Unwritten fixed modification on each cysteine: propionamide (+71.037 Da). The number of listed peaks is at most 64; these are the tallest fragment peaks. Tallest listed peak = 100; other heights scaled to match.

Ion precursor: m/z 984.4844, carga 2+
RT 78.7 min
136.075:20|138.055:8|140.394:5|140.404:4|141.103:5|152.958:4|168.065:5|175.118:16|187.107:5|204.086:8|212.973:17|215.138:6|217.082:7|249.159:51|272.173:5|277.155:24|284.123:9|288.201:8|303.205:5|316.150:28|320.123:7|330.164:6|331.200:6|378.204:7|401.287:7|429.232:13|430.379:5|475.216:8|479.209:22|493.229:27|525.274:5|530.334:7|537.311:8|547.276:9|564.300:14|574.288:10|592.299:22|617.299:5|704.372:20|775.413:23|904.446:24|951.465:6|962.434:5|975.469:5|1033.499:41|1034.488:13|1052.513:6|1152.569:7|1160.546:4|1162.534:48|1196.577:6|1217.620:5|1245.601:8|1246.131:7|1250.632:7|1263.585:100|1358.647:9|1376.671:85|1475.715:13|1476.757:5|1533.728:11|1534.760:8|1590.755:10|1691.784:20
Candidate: YITDVLTEEEACEILR (very high)
Modifications: only the fixed ones; Chemical formula: C85H138N20O31S; Matched intensity: 74%; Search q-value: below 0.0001; Observed mass: 1966.954 Da
Ions assigned: 136.075 [imm Y], 175.118 [y1+], 215.138 [int. IT], 217.082 [int. TD], 249.159 [a2+], 277.155 [b2+], 288.201 [y2+], 316.150 [int. TDV], 330.164 [int. ITD], 378.204 [b3+], 401.287 [y3+], 429.232 [int. ITDV], 475.216 [b4-H2O+], 493.229 [b4+], 530.334 [y4+], 564.300 [a5+], 574.288 [b5-H2O+], 592.299 [b5+], 704.372 [y5+], 775.413 [y6+], 904.446 [y7+], 975.469 [precursor-H2O++], 1033.499 [y8+], 1162.534 [y9+], 1245.601 [y10-H2O+], 1263.585 [y10+], 1358.647 [y11-H2O+], 1376.671 [y11+], 1475.715 [y12+], 1590.755 [y13+], 1691.784 [y14+]

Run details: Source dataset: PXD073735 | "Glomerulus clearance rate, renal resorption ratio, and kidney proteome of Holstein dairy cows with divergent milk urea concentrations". Taxonomy: Bos taurus. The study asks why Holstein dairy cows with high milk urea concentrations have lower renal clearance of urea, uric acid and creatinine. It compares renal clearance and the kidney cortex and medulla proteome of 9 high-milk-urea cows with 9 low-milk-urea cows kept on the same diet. Sample conditions: strain: German Holstein; material: kidney cortex and medulla; medium: total mixed ration, 15% crude protein. Peptides were produced with trypsin as the protease. What were the spectra measured on? Q Exactive HF.